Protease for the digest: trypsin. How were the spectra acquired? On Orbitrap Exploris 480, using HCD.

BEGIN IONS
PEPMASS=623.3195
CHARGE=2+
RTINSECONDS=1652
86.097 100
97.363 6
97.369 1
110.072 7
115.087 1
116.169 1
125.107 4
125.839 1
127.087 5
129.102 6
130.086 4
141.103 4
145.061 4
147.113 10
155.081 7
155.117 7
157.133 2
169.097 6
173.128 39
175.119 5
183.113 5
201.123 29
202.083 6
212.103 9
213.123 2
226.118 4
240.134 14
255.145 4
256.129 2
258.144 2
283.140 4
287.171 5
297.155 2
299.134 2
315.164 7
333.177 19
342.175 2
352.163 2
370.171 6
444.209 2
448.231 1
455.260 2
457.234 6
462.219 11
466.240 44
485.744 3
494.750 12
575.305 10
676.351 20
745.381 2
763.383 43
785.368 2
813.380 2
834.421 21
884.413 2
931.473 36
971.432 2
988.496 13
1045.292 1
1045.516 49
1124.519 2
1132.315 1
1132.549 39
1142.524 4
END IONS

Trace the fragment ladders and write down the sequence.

Neutral mass 1244.624 Da (precursor m/z 623.3195, 2+).

y ions read from the C-terminal end; the starting point is water plus a proton (19.018):
y1 147.113: +128.095 = K
y ion 333.177: +186.064 = a mass that would fit W, or A + D, or E + G
y ion 462.219: +129.042 = E
y ion 575.305: +113.086 = L/I
y ion 676.351: +101.046 = T
y ion 763.383: +87.032 = S
y ion 834.421: +71.038 = A
y ion 931.473: +97.052 = P
y ion 988.496: +57.023 = G
y ion 1045.516: +57.020 = G
y ion 1132.549: +87.033 = S
Step from the last y ion to MH+: 113.08 = L/I

b series, reading in from the N-terminus, initial value a proton (1.007):
b2 201.123: +200.116 = a mass that would fit L/I + S, or T + V
b3 258.144: +57.021 = G
b4 315.164: +57.020 = G

Putting the steps together: LSGGPASTLE(186.064 Da)K. This is not a full sequence. L is written for L/I.

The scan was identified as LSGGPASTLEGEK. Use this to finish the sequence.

GE weighs 186.064, for the gap of 186.064.
Total: 1244.625 Da calculated, 1244.624 Da from the precursor.

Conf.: near certain
Annotated peaks: {"y1": 147.113, "y3": 333.177, "y4": 462.219, "y5": 575.305, "y6": 676.351, "y7": 763.383, "y8": 834.421, "y9": 931.473, "y9++": 466.240, "y10": 988.496, "y10++": 494.750, "y11": 1045.516, "y12": 1132.549, "b2": 201.123, "b3": 258.144, "b4": 315.164, "y1-H2O": 129.102, "y1-NH3": 130.086, "y4-H2O": 444.209, "y9-H2O++": 457.234, "y10-H2O++": 485.744, "b2-H2O": 183.113, "b3-H2O": 240.134, "b4-H2O": 297.155, "a2": 173.128, "a4": 287.171, "int GP-CO": 127.087, "int PA-CO": 141.103, "int SG": 145.061, "int GP": 155.081, "int PA": 169.097, "int SGG": 202.083, "int GGP": 212.103, "int GPA": 226.118, "int PAS": 256.129, "int GGPA": 283.140, "int SGGP": 299.134, "Imm-L/I": 86.097}